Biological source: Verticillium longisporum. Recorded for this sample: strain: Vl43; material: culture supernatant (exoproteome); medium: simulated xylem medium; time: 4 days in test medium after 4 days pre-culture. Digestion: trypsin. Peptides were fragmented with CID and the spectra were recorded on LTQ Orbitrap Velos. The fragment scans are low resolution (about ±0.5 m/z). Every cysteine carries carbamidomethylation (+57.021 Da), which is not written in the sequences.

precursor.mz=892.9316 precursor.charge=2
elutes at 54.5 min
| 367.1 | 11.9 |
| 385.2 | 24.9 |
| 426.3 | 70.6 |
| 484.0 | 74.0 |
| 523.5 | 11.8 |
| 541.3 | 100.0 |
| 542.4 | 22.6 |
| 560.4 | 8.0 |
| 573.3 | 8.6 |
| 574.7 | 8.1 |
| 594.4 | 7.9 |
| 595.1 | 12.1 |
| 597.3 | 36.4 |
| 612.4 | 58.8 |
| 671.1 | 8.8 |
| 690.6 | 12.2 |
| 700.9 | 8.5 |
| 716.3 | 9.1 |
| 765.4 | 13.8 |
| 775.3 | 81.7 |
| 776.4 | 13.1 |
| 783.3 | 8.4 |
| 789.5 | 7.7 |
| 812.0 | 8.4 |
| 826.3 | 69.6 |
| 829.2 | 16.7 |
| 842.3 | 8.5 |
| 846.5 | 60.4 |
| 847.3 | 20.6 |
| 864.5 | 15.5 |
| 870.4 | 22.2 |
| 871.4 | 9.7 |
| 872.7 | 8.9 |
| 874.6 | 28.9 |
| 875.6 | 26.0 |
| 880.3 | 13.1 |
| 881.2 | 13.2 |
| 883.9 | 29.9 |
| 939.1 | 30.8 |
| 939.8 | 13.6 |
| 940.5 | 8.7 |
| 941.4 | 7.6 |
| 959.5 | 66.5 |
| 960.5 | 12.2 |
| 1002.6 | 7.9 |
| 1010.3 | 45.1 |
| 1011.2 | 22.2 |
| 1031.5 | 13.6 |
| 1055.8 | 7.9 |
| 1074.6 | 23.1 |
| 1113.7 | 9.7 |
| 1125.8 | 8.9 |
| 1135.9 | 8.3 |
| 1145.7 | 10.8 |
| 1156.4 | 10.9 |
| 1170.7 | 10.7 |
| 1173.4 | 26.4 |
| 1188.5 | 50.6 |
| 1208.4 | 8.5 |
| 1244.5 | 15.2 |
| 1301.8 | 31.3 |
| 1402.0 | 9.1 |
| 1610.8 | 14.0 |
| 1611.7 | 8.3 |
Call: unassigned
Precursor neutral mass: 1783.849 Da